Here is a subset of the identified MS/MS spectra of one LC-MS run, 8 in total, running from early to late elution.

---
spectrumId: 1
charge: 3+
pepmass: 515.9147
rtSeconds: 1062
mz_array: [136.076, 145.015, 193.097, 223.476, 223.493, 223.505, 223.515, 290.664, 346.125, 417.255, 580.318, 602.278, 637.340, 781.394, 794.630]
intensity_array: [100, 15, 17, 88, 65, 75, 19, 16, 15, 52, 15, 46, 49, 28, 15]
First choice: KQESEYGSGYGGRK
Match probability: 90%
Runners-up: n/a
Mass error: +0.2 ppm
Share of listed intensity explained: 52%
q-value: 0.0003
Neutral mass: 1544.722 Da
Labelled peaks:
  417.255 y(4)
  580.318 y(5)
  290.664 y(5)(2+)
  637.340 y(6)
  781.394 y(8)
  602.278 b(5)
  346.125 internal ESE
  136.076 imm(Y)

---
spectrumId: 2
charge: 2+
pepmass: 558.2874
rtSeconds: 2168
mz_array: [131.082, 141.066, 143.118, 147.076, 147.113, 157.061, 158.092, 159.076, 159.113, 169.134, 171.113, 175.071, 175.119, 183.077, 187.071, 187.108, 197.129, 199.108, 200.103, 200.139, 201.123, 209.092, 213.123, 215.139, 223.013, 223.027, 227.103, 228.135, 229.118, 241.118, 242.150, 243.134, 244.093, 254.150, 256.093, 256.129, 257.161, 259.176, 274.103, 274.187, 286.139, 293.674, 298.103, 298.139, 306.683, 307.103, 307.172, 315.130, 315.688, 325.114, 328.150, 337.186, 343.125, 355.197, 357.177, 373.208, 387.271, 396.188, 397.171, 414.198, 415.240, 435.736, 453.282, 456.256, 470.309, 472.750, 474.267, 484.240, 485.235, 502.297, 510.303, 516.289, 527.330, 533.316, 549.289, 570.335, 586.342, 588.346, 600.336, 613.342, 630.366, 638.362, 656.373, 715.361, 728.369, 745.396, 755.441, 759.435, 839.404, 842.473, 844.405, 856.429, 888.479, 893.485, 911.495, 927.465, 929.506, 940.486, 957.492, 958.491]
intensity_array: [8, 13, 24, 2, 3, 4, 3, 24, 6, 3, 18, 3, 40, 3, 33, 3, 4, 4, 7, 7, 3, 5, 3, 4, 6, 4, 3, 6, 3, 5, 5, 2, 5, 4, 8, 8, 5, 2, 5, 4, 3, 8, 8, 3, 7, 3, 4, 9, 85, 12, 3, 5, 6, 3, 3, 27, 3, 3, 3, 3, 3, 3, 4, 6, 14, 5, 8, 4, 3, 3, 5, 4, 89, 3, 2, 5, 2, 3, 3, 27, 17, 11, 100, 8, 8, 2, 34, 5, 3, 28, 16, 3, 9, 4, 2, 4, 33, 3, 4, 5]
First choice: GESSVEGPVVR
Match probability: 99%
Runners-up: n/a
Mass error: -1.4 ppm
Share of listed intensity explained: 49%
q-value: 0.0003
Neutral mass: 1114.560 Da
Labelled peaks:
  175.119 y(1)
  274.187 y(2)
  470.309 y(4)
  527.330 y(5)
  656.373 y(6)
  755.441 y(7)
  842.473 y(8)
  929.506 y(9)
  187.071 b(2)
  274.103 b(3)
  158.092 y(1)-17
  257.161 y(2)-17
  453.282 y(4)-17
  510.303 y(5)-17
  638.362 y(6)-18
  911.495 y(9)-18
  456.256 y(9)-18(2+)
  256.093 b(3)-18
  343.125 b(4)-18
  159.076 a(2)
  147.076 internal SS-28
  157.061 internal SS-18
  159.113 internal SV-28
  169.134 internal PV-28
  175.071 internal SS
  187.108 internal SV
  197.129 internal PV
  201.123 internal VE-28
  229.118 internal VE
  254.150 internal GPV
  286.139 internal VEG
Probably co-isolated: NLEEKDVIR (2+, m/z 558.31): b(2) 228.135, b(3) 357.177, y(3) 387.271, y(4) 502.297, y(6) 759.435, y(7) 888.479

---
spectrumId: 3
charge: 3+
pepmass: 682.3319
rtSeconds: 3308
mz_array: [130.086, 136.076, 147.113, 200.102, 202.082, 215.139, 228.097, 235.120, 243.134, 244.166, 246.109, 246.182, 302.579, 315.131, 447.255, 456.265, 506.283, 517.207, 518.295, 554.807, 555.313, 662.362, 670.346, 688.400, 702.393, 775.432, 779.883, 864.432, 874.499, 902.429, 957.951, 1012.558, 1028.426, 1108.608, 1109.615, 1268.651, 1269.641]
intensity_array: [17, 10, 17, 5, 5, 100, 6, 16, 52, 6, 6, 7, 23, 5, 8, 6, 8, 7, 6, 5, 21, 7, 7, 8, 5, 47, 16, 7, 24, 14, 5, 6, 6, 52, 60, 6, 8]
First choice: LESGTSMAC(+57.02)PHVSGLASNVK
Match probability: 99%
Runners-up: n/a
Mass error: +1.0 ppm
Share of listed intensity explained: 75%
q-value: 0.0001
Neutral mass: 2043.974 Da
Labelled peaks:
  147.113 y(1)
  246.182 y(2)
  447.255 y(4)
  518.295 y(5)
  688.400 y(7)
  775.432 y(8)
  874.499 y(9)
  506.283 y(10)(2+)
  1108.608 y(11)
  554.807 y(11)(2+)
  1268.651 y(12)
  670.346 y(13)(2+)
  243.134 b(2)
  130.086 y(1)-17
  957.951 y(19)-17(2+)
  215.139 a(2)
  202.082 internal SN
  228.097 internal SGT-18
  235.120 internal PH
  246.109 internal SGT
  1109.615 y(11)+i

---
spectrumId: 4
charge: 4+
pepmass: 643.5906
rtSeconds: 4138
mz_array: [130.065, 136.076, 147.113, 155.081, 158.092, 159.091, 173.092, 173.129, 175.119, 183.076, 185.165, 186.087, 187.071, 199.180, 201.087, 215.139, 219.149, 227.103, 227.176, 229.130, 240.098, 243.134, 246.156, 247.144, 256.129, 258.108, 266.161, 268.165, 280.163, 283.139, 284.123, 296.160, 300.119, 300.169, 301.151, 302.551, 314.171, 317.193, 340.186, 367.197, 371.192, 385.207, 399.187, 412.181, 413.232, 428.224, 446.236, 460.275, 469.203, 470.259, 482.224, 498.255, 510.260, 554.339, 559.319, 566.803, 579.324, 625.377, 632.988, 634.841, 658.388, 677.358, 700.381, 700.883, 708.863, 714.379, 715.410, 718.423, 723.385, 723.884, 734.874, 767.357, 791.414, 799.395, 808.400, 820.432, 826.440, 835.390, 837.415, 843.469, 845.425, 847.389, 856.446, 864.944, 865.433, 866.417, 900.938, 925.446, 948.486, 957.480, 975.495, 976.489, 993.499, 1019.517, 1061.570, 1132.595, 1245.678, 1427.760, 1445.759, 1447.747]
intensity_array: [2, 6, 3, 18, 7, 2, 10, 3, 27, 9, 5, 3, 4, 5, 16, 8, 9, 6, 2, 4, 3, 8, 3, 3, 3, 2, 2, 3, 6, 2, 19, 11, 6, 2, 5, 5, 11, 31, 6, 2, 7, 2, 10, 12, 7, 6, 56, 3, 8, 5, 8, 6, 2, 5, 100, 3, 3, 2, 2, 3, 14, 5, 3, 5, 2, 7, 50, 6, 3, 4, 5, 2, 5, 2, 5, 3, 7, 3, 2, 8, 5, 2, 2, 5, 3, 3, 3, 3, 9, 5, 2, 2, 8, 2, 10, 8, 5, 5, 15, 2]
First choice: EALADVEHKPEIIPGEQGVIEAAR
Match probability: 99%
Runners-up: n/a
Mass error: -0.3 ppm
Share of listed intensity explained: 76%
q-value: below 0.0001
Neutral mass: 2570.333 Da
Labelled peaks:
  175.119 y(1)
  246.156 y(2)
  317.193 y(3)
  446.236 y(4)
  559.319 y(5)
  280.163 y(5)(2+)
  658.388 y(6)
  715.410 y(7)
  843.469 y(8)
  201.087 b(2)
  314.171 b(3)
  385.207 b(4)
  993.499 b(9)
  1445.759 b(13)
  723.385 b(13)(2+)
  864.944 b(16)(2+)
  957.480 b(18)(2+)
  158.092 y(1)-17
  229.130 y(2)-17
  300.169 y(3)-17
  428.224 y(4)-18
  826.440 y(8)-17
  413.232 y(8)-18(2+)
  183.076 b(2)-18
  296.160 b(3)-18
  367.197 b(4)-18
  482.224 b(5)-18
  847.389 b(8)-18
  975.495 b(9)-18
  1427.760 b(13)-18
  714.379 b(13)-18(2+)
  791.414 b(15)-18(2+)
  948.486 b(18)-18(2+)
  173.092 a(2)
  155.081 internal PG
  186.087 internal QG
  187.071 internal AD
  199.180 internal II-28
  215.139 internal EI-28
  227.103 internal PE
  227.176 internal II
  240.098 internal EQ-18
  243.134 internal EI
  258.108 internal EQ
  266.161 internal HK
  268.165 internal IPG
  284.123 internal PGE
  340.186 internal PEI
  371.192 internal ALAD
  412.181 internal PGEQ
  469.203 internal PGEQG
  723.884 b(13)(2+)+i
  976.489 b(9)-18+i

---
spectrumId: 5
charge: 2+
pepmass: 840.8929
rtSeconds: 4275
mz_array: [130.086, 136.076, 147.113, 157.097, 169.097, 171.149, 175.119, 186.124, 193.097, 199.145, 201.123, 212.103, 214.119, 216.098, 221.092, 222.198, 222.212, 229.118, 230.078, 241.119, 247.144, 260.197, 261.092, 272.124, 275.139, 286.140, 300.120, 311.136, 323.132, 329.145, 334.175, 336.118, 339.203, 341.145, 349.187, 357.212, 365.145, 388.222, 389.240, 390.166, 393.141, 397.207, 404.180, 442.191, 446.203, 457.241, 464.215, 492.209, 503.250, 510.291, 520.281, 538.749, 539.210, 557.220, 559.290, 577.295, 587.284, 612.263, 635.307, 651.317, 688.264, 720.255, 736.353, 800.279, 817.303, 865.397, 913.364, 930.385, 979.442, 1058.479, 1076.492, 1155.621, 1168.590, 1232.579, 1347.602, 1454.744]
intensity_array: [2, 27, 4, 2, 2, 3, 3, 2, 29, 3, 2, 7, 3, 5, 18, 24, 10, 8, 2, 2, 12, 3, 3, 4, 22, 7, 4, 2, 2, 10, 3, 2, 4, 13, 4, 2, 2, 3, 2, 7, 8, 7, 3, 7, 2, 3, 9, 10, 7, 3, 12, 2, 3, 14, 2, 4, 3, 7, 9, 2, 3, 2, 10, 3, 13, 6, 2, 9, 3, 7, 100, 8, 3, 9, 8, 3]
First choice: GYIDGVPNETDMELK
Match probability: 99%
Runners-up: n/a
Mass error: -0.0 ppm
Share of listed intensity explained: 58%
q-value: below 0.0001
Neutral mass: 1679.771 Da
Labelled peaks:
  147.113 y(1)
  260.197 y(2)
  389.240 y(3)
  520.281 y(4)
  635.307 y(5)
  736.353 y(6)
  865.397 y(7)
  979.442 y(8)
  1076.492 y(9)
  538.749 y(9)(2+)
  1232.579 y(11)
  1347.602 y(12)
  221.092 b(2)
  334.175 b(3)
  130.086 y(1)-17
  503.250 y(4)-17
  1058.479 y(9)-18
  587.284 b(6)-18
  193.097 a(2)
  157.097 internal GV
  201.123 internal ID-28
  212.103 internal PN
  229.118 internal ID
  261.092 internal ME
  272.124 internal DGV
  286.140 internal IDG
  323.132 internal PNE-18
  341.145 internal PNE
  442.191 internal PNET
  557.220 internal PNETD
  688.264 internal PNETDM
  136.076 imm(Y)

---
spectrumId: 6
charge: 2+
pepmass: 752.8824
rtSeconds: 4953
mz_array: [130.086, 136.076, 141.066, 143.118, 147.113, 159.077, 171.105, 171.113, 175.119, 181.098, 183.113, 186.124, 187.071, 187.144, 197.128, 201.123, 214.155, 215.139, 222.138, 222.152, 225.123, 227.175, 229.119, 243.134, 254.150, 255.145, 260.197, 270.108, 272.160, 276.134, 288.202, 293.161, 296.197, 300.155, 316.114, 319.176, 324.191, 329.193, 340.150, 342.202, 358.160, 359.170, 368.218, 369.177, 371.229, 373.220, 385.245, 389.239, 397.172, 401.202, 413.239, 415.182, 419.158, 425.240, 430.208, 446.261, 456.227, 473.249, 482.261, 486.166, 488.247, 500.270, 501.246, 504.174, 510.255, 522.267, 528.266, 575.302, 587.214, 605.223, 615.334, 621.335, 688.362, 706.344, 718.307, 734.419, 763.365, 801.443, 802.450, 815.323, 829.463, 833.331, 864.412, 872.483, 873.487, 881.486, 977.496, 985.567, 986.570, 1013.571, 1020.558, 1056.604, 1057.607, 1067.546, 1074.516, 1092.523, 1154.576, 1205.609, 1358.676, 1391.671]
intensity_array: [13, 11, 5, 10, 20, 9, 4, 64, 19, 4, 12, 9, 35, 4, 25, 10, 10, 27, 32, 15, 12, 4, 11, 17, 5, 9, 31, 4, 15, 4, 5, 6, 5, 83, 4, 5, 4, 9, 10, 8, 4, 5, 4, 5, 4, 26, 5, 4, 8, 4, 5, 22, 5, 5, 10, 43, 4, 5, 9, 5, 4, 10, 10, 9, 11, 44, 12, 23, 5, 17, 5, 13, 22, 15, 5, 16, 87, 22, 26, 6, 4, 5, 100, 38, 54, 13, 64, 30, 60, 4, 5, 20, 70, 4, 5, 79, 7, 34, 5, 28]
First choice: IGELDLTGMEGEIK
Match probability: 99%
Runners-up: n/a
Mass error: +0.8 ppm
Share of listed intensity explained: 55%
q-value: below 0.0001
Neutral mass: 1503.750 Da
Labelled peaks:
  147.113 y(1)
  260.197 y(2)
  389.239 y(3)
  446.261 y(4)
  575.302 y(5)
  706.344 y(6)
  763.365 y(7)
  864.412 y(8)
  977.496 y(9)
  1092.523 y(10)
  1205.609 y(11)
  1391.671 y(13)
  171.113 b(2)
  300.155 b(3)
  413.239 b(4)
  528.266 b(5)
  130.086 y(1)-17
  371.229 y(3)-18
  1074.516 y(10)-18
  510.255 b(5)-18
  143.118 a(2)
  272.160 a(3)
  385.245 a(4)
  500.270 a(5)
  141.066 internal TG-18
  159.077 internal TG
  187.071 internal GE
  187.144 internal LT-28
  197.128 internal LT-18
  201.123 internal LD-28
  215.139 internal LT
  225.123 internal EL-18
  229.119 internal LD
  243.134 internal EL
  316.114 internal EGE
  340.150 internal ELD-18
  342.202 internal LDL
  358.160 internal ELD
  415.182 internal GELD
  419.158 internal TGME

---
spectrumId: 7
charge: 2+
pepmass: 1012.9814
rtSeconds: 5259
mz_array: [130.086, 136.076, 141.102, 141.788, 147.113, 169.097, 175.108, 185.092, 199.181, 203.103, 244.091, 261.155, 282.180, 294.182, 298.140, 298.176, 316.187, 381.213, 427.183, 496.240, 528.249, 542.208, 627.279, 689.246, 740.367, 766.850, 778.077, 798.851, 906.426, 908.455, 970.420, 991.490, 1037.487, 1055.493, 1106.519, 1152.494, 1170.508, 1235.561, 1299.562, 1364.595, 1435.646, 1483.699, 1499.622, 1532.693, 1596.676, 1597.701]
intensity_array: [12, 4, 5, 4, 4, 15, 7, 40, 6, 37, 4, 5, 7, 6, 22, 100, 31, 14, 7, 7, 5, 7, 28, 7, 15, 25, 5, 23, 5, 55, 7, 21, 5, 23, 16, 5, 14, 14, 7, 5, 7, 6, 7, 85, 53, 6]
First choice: TTILPAEEDM(+15.99)PAIMDSFK
Match probability: 99%
Runners-up: n/a
Mass error: +0.0 ppm
Share of listed intensity explained: 85%
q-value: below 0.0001
Neutral mass: 2023.948 Da
Labelled peaks:
  147.113 y(1)
  294.182 y(2)
  381.213 y(3)
  496.240 y(4)
  627.279 y(5)
  740.367 y(6)
  908.455 y(8)
  1055.493 y(9)
  528.249 y(9)(2+)
  1170.508 y(10)
  1299.562 y(11)
  798.851 y(14)(2+)
  203.103 b(2)
  316.187 b(3)
  130.086 y(1)-17
  991.490 y(9)-64
  1037.487 y(9)-18
  1106.519 y(10)-64
  1235.561 y(11)-64
  1435.646 y(13)-64
  1532.693 y(14)-64
  766.850 y(14)-64(2+)
  185.092 b(2)-18
  298.176 b(3)-18
  175.108 a(2)
  141.102 internal PA-28
  169.097 internal PA
  282.180 internal LPA
  298.140 internal PAE
  427.183 internal PAEE
  542.208 internal PAEED
  689.246 internal PAEEDM(+15.99)

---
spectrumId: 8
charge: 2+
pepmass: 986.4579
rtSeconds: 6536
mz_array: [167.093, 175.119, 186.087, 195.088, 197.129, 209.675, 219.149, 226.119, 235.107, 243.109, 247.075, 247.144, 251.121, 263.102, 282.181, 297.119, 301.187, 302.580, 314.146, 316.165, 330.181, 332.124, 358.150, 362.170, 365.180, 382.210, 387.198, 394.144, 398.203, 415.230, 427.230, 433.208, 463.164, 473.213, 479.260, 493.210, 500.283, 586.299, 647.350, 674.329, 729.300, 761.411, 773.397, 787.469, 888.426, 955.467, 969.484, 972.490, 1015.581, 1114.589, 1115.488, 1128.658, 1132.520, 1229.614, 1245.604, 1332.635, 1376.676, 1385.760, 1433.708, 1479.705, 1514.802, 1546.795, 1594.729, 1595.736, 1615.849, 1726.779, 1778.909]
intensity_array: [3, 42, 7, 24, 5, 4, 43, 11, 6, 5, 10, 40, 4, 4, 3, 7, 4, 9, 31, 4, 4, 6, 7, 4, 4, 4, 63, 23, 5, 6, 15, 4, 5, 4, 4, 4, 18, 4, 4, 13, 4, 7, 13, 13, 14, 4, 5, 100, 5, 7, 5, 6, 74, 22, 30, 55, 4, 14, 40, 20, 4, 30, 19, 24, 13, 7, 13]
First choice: VFMDFSLC(+57.02)PNNFLPDR
Match probability: 99%
Runners-up: n/a
Mass error: -0.3 ppm
Share of listed intensity explained: 59%
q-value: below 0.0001
Neutral mass: 1970.901 Da
Labelled peaks:
  175.119 y(1)
  387.198 y(3)
  500.283 y(4)
  647.350 y(5)
  972.490 y(8)
  1132.520 y(9)
  1245.604 y(10)
  1332.635 y(11)
  1479.705 y(12)
  1594.729 y(13)
  247.144 b(2)
  493.210 b(4)
  955.467 y(8)-17
  1115.488 y(9)-17
  219.149 a(2)
  235.107 internal FS
  247.075 internal MD
  263.102 internal DF
  394.144 internal FMD
  473.213 internal PNNF
  586.299 internal PNNFL
  1595.736 y(13)+i

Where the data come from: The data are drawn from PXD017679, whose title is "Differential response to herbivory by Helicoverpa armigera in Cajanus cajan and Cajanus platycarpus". The material is from Cajanus cajan. Leaf protein extraction, FASP digestion with trypsin, C18 stage-tip cleanup, LC-MS/MS on Q Exactive HF. The sample was digested using trypsin. Instrument = Q Exactive HF.